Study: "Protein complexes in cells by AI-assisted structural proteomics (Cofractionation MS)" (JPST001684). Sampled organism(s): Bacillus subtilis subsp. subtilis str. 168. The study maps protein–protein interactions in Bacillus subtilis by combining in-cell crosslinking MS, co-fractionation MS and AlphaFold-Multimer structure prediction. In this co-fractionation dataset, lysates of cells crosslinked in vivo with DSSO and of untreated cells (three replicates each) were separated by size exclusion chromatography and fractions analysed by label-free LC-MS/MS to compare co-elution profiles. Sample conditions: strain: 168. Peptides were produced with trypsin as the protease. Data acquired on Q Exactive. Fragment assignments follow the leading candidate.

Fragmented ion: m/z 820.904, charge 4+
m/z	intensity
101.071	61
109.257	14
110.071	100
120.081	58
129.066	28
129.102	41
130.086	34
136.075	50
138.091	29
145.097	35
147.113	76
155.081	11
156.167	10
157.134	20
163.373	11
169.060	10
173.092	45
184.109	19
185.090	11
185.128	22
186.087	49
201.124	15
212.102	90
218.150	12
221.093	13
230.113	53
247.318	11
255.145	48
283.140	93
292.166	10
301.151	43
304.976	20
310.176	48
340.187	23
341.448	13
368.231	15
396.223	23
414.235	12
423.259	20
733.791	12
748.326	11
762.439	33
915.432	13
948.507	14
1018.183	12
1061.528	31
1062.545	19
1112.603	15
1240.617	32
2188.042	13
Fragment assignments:
y1 +K 147.113
y2 +Y 310.176
y3 +L 423.259
y6 +PLE 762.439
y9 +EYW 1240.617
b2 +GA 129.066
b3 +T 230.113
b4 +A 301.151
b5 +L 414.235
y1-H2O 129.102
y1-NH3 130.086
y2-H2O 292.166
b3-H2O 212.102
b4-H2O 283.140
b5-H2O 396.223
a2 101.071
AT-CO internal 145.097
AT-H2O internal 155.081
AL-CO internal 157.134
AT internal 173.092
AL internal 185.128
GQ internal 186.087
SL internal 201.124
PLE internal 340.187
H immonium 110.071
F immonium 120.081
Y immonium 136.075
Assignment: GATALGQFVSLHENESYHVEYWPLELYK, strong, 90%
Chemical formula: C153H218N36O45
Theoretical neutral mass: 3279.5877 Da
Share of listed intensity explained: 75%
Bonds covered: 9 of 27
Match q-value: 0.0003
Source protein: Uncharacterized oxidoreductase YuxG (yuxG, P40747)
Precursor neutral mass: 3279.587 Da